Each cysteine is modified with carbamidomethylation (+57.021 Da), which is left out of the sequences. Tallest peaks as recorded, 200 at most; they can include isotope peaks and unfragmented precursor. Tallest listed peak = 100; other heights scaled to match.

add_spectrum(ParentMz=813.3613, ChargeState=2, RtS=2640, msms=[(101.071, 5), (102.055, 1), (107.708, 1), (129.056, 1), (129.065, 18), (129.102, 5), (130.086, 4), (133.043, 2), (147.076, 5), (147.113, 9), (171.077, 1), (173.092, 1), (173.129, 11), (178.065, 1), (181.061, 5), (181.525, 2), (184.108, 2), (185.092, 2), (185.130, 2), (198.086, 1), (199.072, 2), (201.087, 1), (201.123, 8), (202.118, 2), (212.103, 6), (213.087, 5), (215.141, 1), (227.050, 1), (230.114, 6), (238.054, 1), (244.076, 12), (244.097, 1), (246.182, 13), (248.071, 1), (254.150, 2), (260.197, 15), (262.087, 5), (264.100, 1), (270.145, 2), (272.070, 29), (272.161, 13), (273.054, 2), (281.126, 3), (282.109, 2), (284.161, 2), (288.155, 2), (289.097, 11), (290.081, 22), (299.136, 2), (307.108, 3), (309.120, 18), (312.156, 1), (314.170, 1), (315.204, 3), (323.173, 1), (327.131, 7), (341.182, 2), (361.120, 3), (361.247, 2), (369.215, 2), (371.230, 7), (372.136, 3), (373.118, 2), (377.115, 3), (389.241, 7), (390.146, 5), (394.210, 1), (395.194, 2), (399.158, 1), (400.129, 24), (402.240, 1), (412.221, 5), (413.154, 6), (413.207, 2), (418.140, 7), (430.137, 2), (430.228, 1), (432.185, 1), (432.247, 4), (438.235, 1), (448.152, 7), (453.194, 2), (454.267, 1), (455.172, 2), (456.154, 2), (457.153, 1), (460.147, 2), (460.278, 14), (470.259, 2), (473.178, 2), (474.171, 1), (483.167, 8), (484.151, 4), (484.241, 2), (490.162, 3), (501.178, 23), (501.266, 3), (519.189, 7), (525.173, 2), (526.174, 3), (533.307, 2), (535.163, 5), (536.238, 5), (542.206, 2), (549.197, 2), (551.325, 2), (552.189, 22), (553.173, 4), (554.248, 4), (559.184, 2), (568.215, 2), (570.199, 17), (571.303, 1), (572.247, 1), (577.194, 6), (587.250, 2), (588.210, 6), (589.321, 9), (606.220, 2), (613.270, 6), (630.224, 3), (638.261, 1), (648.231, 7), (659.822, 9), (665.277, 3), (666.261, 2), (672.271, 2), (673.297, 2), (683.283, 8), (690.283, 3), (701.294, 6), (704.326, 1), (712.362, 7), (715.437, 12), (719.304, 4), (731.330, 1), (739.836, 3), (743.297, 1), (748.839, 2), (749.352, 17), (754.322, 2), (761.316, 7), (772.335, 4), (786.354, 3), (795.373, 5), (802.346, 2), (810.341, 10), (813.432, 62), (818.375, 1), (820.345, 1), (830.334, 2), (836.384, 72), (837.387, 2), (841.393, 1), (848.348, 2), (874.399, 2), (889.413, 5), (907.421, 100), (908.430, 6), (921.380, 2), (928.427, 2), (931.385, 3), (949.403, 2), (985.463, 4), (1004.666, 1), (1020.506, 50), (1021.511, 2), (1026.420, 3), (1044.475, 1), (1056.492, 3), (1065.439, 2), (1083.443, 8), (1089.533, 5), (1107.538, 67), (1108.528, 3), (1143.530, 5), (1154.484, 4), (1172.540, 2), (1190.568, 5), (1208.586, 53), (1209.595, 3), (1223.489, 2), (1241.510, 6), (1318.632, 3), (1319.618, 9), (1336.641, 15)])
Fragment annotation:
* 907.421 = y8
* 836.384 = y7
* 1107.538 = y10
* 1208.586 = y11
* 1020.506 = y9
* 272.070 = b2-H2O
* 400.129 = b3-H2O
* 501.178 = b4-H2O
* 290.081 = b2
* 749.352 = y6
* 260.197 = y2
* 1336.641 = y12
* 460.278 = y4
* 272.161 = SLA internal
* 173.129 = SL-CO internal
* 289.097 = CQ internal
* 659.822 = y12-H2O++
* 589.321 = y5
* 1319.618 = y12-NH3
* 147.113 = y1
* 201.123 = SL internal
* 519.189 = b4
* 418.140 = b3
* 371.230 = y3-H2O
* 448.152 = ASCE internal
* 389.241 = y3
* 701.294 = b6-H2O
* 230.114 = QT internal
* 588.210 = b5-H2O
* 212.103 = QT-H2O internal
* 908.430 = y8 iso1
* 889.413 = y8-H2O
* 101.071 = imm Q
* 262.087 = a2
* 1190.568 = y11-H2O
* 129.102 = y1-H2O
* 390.146 = a3
* 1089.533 = y10-H2O
* 772.335 = b7-H2O
* 130.086 = y1-NH3
* 719.304 = b6
* 739.836 = y13-H2O++
* 1318.632 = y12-H2O
* 490.162 = CEAE internal
* 361.120 = CEA internal
* 1209.595 = y11 iso1
* 377.115 = SCE internal
* 133.043 = imm C(cam)
* 837.387 = y7 iso1
* 606.220 = b5
* 1021.511 = y9 iso1
* 254.150 = SLA-H2O internal
* 748.839 = y13++
* 202.118 = QT-CO internal
* 185.130 = LA internal
* 818.375 = y7-H2O
* 173.092 = EA-CO internal
* 102.055 = a1
* 248.071 = SC internal
* 314.170 = AEL internal
* 430.228 = QTSL internal
* 201.087 = EA internal
Matches: {"ECQTSLASCEAELK": 0.99}
Monoisotopic mass: 1624.7073 Da
Error: +0.5 ppm
Explained intensity: 60%
Species: Pisum sativum
Observed mass: 1624.708 Da
Stretches of unproven order: none

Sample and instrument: The sample is from Lathyrus oleraceus. Conditions of this sample: material: chloroplast membrane fraction; extract: sucrose gradient membrane fraction, in-gel tryptic digest. The digest was prepared with trypsin. Data were collected on Orbitrap Eclipse.